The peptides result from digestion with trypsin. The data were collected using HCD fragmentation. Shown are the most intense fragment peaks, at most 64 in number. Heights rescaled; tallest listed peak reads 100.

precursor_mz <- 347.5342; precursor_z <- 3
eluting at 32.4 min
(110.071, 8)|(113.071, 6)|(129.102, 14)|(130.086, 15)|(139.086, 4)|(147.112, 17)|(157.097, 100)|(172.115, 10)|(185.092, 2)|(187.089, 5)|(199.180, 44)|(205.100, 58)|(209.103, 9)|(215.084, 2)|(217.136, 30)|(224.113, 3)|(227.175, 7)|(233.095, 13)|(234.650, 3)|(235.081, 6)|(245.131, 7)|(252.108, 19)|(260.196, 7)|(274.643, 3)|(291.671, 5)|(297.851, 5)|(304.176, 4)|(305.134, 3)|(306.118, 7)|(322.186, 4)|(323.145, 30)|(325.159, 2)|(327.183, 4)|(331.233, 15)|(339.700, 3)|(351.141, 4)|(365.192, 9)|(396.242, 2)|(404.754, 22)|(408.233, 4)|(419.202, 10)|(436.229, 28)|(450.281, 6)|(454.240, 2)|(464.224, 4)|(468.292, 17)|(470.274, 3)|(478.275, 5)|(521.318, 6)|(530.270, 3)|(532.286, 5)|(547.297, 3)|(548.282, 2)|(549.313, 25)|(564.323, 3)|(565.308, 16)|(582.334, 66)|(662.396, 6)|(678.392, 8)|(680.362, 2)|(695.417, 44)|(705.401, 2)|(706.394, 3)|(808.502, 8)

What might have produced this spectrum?
TMLINHALK
Reliability: firm, 99%

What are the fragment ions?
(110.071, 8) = H immonium|(113.071, 6) = unknown|(129.102, 14) = y1-H2O|(130.086, 15) = y1-NH3|(139.086, 4) = unknown|(147.112, 17) = y1|(157.097, 100) = unknown|(172.115, 10) = unknown|(185.092, 2) = unknown|(187.089, 5) = unknown|(199.180, 44) = internal LI-CO|(205.100, 58) = a2|(209.103, 9) = internal HA|(215.084, 2) = b2-H2O|(217.136, 30) = internal ML-CO|(224.113, 3) = internal NH-CO|(227.175, 7) = internal LI|(233.095, 13) = b2|(234.650, 3) = y4^2+|(235.081, 6) = unknown|(245.131, 7) = internal ML|(252.108, 19) = internal NH|(260.196, 7) = y2|(274.643, 3) = unknown|(291.671, 5) = y5^2+|(297.851, 5) = unknown|(304.176, 4) = unknown|(305.134, 3) = unknown|(306.118, 7) = unknown|(322.186, 4) = internal HAL|(323.145, 30) = internal NHA|(325.159, 2) = unknown|(327.183, 4) = unknown|(331.233, 15) = y3|(339.700, 3) = y6-NH3^2+|(351.141, 4) = unknown|(365.192, 9) = internal INH|(396.242, 2) = y7-NH3^2+|(404.754, 22) = y7^2+|(408.233, 4) = unknown|(419.202, 10) = unknown|(436.229, 28) = internal INHA|(450.281, 6) = y4-H2O|(454.240, 2) = unknown|(464.224, 4) = unknown|(468.292, 17) = y4|(470.274, 3) = y8^2+|(478.275, 5) = internal LINH|(521.318, 6) = unknown|(530.270, 3) = unknown|(532.286, 5) = unknown|(547.297, 3) = unknown|(548.282, 2) = unknown|(549.313, 25) = unknown|(564.323, 3) = unknown|(565.308, 16) = y5-NH3|(582.334, 66) = y5|(662.396, 6) = unknown|(678.392, 8) = y6-NH3|(680.362, 2) = unknown|(695.417, 44) = y6|(705.401, 2) = unknown|(706.394, 3) = unknown|(808.502, 8) = y7

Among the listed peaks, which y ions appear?
y1, y2, y3, y4, y5, y6, y7 and y8.

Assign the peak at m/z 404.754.
The peak at m/z 404.754 is assigned to y7^2+, which represents the last 7 residues (LINHALK), charge 2+.

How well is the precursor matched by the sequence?
The mass error is -3.9 ppm, as the calculated m/z is 347.5356.

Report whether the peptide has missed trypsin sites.
Missed sites: 0.